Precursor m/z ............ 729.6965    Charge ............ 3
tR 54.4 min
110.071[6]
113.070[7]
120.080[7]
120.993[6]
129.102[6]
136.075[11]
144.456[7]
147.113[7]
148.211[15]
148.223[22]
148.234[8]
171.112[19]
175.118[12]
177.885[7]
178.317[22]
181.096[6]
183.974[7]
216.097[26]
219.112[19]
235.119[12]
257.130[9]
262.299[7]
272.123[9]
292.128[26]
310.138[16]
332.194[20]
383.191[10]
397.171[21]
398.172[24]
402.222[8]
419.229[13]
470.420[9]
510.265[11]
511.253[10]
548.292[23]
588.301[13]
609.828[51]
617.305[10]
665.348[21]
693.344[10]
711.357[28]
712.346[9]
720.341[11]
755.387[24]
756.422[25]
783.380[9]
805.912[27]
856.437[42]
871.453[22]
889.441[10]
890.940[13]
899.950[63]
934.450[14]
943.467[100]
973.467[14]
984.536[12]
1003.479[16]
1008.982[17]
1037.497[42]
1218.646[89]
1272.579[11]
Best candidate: LGMSSTTYQPHLDGPEVQVK, confident, 99%
PTMs: none
Formula: C95H151N25O32S
Calculated mass: 2186.0678 Da
Mass error: -0.0 ppm
Share of listed intensity explained: 57%
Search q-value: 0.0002
Observed mass: 2186.068 Da
Peak assignments: 147.11 (y1), 756.42 (y7), 871.45 (y8), 984.54 (y9), 1218.65 (y11), 609.83 (y11^2), 755.39 (y13^2), 805.91 (y14^2), 856.44 (y15^2), 899.95 (y16^2), 943.47 (y17^2), 1008.98 (y18^2), 1037.50 (y19^2), 171.11 (b2), 129.10 (y1-H2O), 665.35 (y12-NH3^2), 890.94 (y16-H2O^2), 235.12 (int PH), 292.13 (int YQ), 383.19 (int LDGP), 617.31 (int PHLDGP), 110.07 (H immonium), 136.08 (Y immonium)

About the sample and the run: Organisms in this study: Yarrowia lipolytica and Rhodotorula toruloides. Cleaved with trypsin. How were the ions fragmented? By HCD.